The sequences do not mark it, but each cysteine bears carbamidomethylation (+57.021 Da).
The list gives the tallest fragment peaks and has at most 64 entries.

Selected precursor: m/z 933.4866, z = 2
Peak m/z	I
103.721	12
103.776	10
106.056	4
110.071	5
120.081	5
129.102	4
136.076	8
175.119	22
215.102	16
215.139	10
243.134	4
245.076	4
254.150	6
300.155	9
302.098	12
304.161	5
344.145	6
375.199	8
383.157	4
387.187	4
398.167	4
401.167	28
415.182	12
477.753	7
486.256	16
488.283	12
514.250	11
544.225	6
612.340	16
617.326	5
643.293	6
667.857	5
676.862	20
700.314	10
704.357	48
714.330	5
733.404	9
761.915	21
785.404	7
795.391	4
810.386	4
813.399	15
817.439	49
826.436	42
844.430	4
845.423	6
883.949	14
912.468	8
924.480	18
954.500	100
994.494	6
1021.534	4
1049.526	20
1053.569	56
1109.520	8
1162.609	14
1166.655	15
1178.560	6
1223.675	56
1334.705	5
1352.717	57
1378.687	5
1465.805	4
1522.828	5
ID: VDEGIEGLVHISELAER 99%
Mods: none | Molecular formula: C80H132N22O29 | Monoisotopic mass: 1864.9531 Da | Bond coverage: 16 of 16 | Residues the ladder does not order: none
Fragment matches: imm(H) = 110.071, y1 = 175.119, b2 = 215.102, int(IE-CO) = 215.139, int(IE) = 243.134, int(DE) = 245.076, int(EGI) = 300.155, int(DEG) = 302.098, y2 = 304.161, b3 = 344.145, y3 = 375.199, b4-H2O = 383.157, b4 = 401.167, int(DEGI) = 415.182, y8++ = 477.753, a5 = 486.256, y4 = 488.283, b5 = 514.250, y11++ = 612.340, y5 = 617.326, b6 = 643.293, y12-H2O++ = 667.857, y12++ = 676.862, b7 = 700.314, y6 = 704.357, y13++ = 733.404, y14++ = 761.915, a8 = 785.404, b8-H2O = 795.391, b8 = 813.399, y7 = 817.439, y15++ = 826.436, y16++ = 883.949, b9 = 912.468, precursor-H2O++ = 924.480, y8 = 954.500, a10 = 1021.534, b10 = 1049.526, y9 = 1053.569, b11 = 1162.609, y10 = 1166.655, y11 = 1223.675, y12-H2O = 1334.705, y12 = 1352.717, b13 = 1378.687, y13 = 1465.805, y14 = 1522.828

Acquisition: The peptides come from proteins digested with trypsin. Acquisition: HCD on Orbitrap Exploris 480.